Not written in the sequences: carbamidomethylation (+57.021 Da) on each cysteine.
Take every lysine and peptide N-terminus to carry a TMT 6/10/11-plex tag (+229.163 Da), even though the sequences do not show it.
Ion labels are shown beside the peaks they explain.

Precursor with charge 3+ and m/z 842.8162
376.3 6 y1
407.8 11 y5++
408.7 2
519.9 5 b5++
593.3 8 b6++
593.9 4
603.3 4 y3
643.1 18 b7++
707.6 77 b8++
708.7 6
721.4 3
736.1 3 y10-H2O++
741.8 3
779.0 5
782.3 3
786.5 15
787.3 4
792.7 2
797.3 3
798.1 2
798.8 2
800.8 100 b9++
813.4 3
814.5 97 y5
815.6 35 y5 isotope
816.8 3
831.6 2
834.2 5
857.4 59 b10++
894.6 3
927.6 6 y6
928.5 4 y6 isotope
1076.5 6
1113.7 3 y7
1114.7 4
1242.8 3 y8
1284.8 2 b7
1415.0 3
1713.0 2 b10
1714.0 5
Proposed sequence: KNSSYFVEWIPNNIK
Est. probability: 99%
Modified residues: only the fixed ones
Chemical formula: C110[13C]12H187N24[15N]3O30
Calculated monoisotopic mass: 2525.4251 Da
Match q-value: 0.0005
Precursor neutral mass: 2525.427 Da
Specificity: one end was not made by the enzyme
Residues whose order the peaks leave open: K1-Y5, P11-N12, N13-I14

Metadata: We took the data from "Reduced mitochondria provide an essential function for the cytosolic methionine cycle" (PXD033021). The sample is from Paratrimastix pyriformis. Sample details: material: cells; tmt channels: differential centrifugation subcellular fractions (LOPIT). The digesting enzyme was trypsin. Note that the data were acquired on Orbitrap Fusion with CID fragmentation. Fragment m/z values are accurate only to about 0.5.